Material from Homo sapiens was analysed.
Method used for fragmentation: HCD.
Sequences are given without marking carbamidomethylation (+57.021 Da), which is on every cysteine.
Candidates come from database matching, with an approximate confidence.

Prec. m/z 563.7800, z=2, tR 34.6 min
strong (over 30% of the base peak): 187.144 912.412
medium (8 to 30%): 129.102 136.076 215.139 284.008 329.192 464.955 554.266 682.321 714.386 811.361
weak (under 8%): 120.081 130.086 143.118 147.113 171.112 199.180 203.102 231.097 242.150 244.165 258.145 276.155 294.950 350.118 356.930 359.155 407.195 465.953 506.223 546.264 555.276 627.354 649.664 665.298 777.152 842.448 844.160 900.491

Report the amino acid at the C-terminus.
Lysine (K)

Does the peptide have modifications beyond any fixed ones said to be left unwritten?
None to report.

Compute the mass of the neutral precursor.
1125.545 Da [(m/z − 1.00728) × 2].

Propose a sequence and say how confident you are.
TLTEQFMEK - fairly high, 90%

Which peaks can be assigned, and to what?
imm(F) = 120.08, y1-H2O = 129.10, y1-NH3 = 130.09, y1 = 147.11, a2 = 187.14, int(TE-CO) = 203.10, b2 = 215.14, int(TE) = 231.10, y2-H2O = 258.15, y2 = 276.16, int(TEQ) = 359.16, y3 = 407.20, int(TEQF) = 506.22, y4 = 554.27, b5-H2O = 555.28, y5-NH3 = 665.30, y5 = 682.32, y6 = 811.36, y7 = 912.41

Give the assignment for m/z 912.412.
What appears at m/z 912.412 is y7, namely the last 7 residues (TEQFMEK), charge 1+.

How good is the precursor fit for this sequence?
The m/z should be 563.7761 in theory, so the error is +6.9 ppm.

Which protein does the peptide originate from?
Claudin domain-containing protein 1 (CLDND1, Q9NY35), residues 110 to 118.